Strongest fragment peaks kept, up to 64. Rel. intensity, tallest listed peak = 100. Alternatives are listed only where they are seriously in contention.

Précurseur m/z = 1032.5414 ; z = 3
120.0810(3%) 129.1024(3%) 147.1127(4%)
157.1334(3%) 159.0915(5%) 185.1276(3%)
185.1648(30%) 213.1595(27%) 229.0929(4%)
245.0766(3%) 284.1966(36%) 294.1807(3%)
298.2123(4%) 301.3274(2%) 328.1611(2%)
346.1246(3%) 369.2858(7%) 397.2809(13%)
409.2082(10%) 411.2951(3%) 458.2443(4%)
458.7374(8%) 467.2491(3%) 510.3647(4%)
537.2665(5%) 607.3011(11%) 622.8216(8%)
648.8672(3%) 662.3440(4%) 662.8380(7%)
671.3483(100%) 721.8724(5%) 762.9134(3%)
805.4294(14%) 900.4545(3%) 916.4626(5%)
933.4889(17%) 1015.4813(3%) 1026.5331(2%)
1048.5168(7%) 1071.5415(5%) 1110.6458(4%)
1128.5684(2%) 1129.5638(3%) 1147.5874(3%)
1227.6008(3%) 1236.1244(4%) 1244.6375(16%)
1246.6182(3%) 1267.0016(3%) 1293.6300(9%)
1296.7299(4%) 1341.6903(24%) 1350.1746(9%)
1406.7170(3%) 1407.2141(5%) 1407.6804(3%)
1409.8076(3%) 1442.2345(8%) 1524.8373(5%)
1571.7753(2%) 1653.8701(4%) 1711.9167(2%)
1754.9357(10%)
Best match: LVALLDTLDRWIDETPPVDQPSRFGNK
Reliability: 99%
Close rivals: none found
Modifications: none; Matched intensity: 92%; Protein match: Serine/threonine-protein phosphatase 2A activator (Ptpa, P58389); Measured neutral mass: 3094.602 Da; Residues the ladder does not order: L1-V2, T7-D9, P21-N26
Fragment assignments:
120.0810(3%)[imm F] 129.1024(3%)[y1-H2O] 147.1127(4%)[y1]
157.1334(3%)[int(AL-CO)] 159.0915(5%)[imm W] 185.1276(3%)[int(AL)]
185.1648(30%)[a2] 213.1595(27%)[b2] 229.0929(4%)[unassigned]
245.0766(3%)[int(DE)] 284.1966(36%)[b3] 294.1807(3%)[int(PPV)]
298.2123(4%)[int(ALL)] 301.3274(2%)[unassigned] 328.1611(2%)[unassigned]
346.1246(3%)[int(DET)] 369.2858(7%)[a4] 397.2809(13%)[b4]
409.2082(10%)[int(PPVD)] 411.2951(3%)[unassigned] 458.2443(4%)[y8-H2O^2]
458.7374(8%)[y8-NH3^2] 467.2491(3%)[y8^2] 510.3647(4%)[b5]
537.2665(5%)[int(PPVDQ)] 607.3011(11%)[unassigned] 622.8216(8%)[y11^2]
648.8672(3%)[b11^2] 662.3440(4%)[y12-H2O^2] 662.8380(7%)[y12-NH3^2]
671.3483(100%)[y12^2] 721.8724(5%)[y13^2] 762.9134(3%)[unassigned]
805.4294(14%)[y7] 900.4545(3%)[y16^2] 916.4626(5%)[y8-NH3]
933.4889(17%)[y8] 1015.4813(3%)[unassigned] 1026.5331(2%)[precursor-H2O^3]
1048.5168(7%)[y9] 1071.5415(5%)[y18^2] 1110.6458(4%)[b10]
1128.5684(2%)[unassigned] 1129.5638(3%)[y10-H2O] 1147.5874(3%)[y10]
1227.6008(3%)[y11-NH3] 1236.1244(4%)[y21^2] 1244.6375(16%)[y11]
1246.6182(3%)[unassigned] 1267.0016(3%)[unassigned] 1293.6300(9%)[y22^2]
1296.7299(4%)[b11] 1341.6903(24%)[y12] 1350.1746(9%)[y23^2]
1406.7170(3%)[y24^2] 1407.2141(5%)[y24^2 M+1] 1407.6804(3%)[unassigned]
1409.8076(3%)[b12] 1442.2345(8%)[y25^2] 1524.8373(5%)[b13]
1571.7753(2%)[y14] 1653.8701(4%)[b14] 1711.9167(2%)[unassigned]
1754.9357(10%)[b15]

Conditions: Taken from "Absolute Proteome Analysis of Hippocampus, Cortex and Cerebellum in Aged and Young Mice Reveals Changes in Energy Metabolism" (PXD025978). Sample: Mus musculus. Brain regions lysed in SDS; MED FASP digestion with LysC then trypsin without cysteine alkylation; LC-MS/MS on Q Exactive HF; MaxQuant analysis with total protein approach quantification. Proteolysis: trypsin. These are HCD spectra acquired on Q Exactive HF.